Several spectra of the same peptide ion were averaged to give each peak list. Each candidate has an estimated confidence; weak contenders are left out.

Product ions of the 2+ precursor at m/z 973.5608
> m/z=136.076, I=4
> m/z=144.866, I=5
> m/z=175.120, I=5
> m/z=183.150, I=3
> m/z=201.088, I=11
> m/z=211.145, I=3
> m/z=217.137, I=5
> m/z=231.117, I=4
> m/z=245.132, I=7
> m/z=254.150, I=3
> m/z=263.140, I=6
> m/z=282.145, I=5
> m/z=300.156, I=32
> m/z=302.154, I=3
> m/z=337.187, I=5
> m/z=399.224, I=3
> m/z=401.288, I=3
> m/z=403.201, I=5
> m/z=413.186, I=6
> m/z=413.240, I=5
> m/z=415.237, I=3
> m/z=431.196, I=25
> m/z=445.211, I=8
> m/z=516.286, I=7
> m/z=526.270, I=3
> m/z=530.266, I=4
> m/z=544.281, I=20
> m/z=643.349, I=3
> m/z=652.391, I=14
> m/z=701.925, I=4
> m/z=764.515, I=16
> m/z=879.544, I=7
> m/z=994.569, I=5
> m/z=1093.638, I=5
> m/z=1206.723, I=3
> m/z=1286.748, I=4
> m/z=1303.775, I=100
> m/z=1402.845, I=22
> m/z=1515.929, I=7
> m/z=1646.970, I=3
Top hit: EAVMIVPIVDDHLILIR
Match confidence: 0.99
Modified residues: none
Peak annotations: 175.12 is y1 | 183.15 is internal-PI-CO | 201.09 is b2 | 211.15 is internal-PI | 217.14 is internal-MI-CO | 231.12 is internal-VM | 245.13 is internal-MI | 282.15 is b3-H2O | 300.16 is b3 | 302.15 is internal-AVM | 401.29 is y3 | 403.20 is a4 | 413.19 is b4-H2O | 415.24 is internal-AVMI | 431.20 is b4 | 516.29 is a5 | 526.27 is b5-H2O | 544.28 is b5 | 643.35 is b6 | 652.39 is y11^2 | 701.93 is y12^2 | 764.52 is y6 | 879.54 is y7 | 994.57 is y8 | 1093.64 is y9 | 1206.72 is y10 | 1286.75 is y11-NH3 | 1303.78 is y11 | 1402.85 is y12 | 1515.93 is y13 | 1646.97 is y14

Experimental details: Organism: Escherichia coli. The data were collected using HCD fragmentation.